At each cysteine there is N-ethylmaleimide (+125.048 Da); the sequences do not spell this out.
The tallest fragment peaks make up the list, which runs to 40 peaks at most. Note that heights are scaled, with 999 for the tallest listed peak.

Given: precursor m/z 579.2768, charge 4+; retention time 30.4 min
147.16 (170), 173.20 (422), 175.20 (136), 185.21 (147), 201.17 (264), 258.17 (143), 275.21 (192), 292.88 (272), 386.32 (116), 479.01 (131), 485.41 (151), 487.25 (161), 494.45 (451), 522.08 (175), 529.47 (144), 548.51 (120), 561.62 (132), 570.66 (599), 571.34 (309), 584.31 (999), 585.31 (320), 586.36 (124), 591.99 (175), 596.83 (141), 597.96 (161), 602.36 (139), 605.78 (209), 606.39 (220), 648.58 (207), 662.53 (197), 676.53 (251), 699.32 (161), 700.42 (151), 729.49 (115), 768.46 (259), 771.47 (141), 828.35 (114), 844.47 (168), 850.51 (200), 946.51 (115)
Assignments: y1 +K = 147.16 | y2 +Q = 275.21 | y4 +PD = 487.25 | y5 +P = 584.31 | y5^2+ = 292.88 | y6 +D = 699.32 | y7 +E = 828.35 | b10^2+ = 522.08 | b11^2+ +P = 570.66 | b12^2+ +A = 605.78 | b13^2+ +L = 662.53 | y2-NH3 = 258.17 | b12-H2O^2+ = 596.83 | y5 13C = 585.31
Match: [Acetyl]-KNDKEAAGEGPALYEDPPDQK (75%)
Neutral mass: 2313.078 Da

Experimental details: Species in the dataset: Homo sapiens and Mus musculus. Conditions of this sample: extract: in-gel tryptic digest. Protease: trypsin. These are HCD spectra acquired on Orbitrap Fusion Lumos. Fragment m/z values are accurate only to about 0.5.